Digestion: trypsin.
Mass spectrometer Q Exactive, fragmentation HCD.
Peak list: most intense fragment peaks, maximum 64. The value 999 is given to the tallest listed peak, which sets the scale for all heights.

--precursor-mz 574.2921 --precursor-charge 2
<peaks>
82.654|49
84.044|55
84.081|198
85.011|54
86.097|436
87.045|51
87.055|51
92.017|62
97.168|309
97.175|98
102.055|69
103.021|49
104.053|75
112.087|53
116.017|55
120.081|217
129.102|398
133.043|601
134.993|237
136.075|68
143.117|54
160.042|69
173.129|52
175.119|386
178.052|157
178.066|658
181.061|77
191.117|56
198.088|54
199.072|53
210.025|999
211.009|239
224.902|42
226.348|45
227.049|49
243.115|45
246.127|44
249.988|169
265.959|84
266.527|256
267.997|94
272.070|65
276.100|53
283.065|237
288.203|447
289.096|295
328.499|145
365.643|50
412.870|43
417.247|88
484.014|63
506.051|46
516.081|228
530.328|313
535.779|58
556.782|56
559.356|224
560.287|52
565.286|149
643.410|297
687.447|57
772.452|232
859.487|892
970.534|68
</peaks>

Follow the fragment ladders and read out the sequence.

Neutral mass 1146.570 Da (precursor m/z 574.2921, 2+).

y-ion series, C-terminus onward, starting at 19.018 (water plus a proton):
y1 175.119: +156.101 = R
y2 288.203: +113.084 = L/I
y3 417.247: +129.044 = E
y4 530.328: +113.081 = L/I
y5 643.410: +113.082 = L/I
y6 772.452: +129.042 = E
y7 859.487: +87.035 = S
Step from the final y ion to the whole peptide (MH+): 288.09 = a gap that fits C(+57.02) + Q (order open)

These steps get as far as [gap 288.09]SELLELR, leaving the gaps open. Each L may be isoleucine.

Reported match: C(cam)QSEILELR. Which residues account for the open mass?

C(cam)Q accounts for the 288.09 gap (calc. 288.089).
The peptide's calculated mass is 1146.570 Da.

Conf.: near certain, 99%
Interpreted peaks: y7 at 859.487 | a1 at 133.043 | y2 at 288.203 | imm. L/I at 86.097 | y1 at 175.119 | y4 at 530.328 | y5 at 643.410 | b2 at 289.096 | y6 at 772.452 | prec-H2O(2+) at 565.286 | y3 at 417.247 | imm. E at 102.055 | b2-NH3 at 272.070 | imm. E-H2O at 84.044 | imm. R-NH3 at 112.087